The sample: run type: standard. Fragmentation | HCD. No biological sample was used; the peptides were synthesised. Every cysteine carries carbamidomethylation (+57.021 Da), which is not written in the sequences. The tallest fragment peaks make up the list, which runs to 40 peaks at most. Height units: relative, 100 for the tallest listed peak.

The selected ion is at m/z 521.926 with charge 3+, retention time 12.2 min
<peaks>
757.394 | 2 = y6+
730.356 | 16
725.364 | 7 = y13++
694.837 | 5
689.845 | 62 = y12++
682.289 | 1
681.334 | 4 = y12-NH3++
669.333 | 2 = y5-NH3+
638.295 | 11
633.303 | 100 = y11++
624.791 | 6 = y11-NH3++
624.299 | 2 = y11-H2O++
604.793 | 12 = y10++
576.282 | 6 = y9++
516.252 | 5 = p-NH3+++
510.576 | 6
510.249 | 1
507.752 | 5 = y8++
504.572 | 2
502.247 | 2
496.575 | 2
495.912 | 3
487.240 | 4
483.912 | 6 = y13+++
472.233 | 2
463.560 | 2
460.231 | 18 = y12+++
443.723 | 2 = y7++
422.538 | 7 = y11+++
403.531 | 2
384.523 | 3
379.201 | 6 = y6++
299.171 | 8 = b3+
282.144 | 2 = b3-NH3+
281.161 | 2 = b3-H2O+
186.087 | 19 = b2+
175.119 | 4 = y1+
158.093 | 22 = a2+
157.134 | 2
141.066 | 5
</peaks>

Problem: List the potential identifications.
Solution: NALGGHQEAPERER (0.99)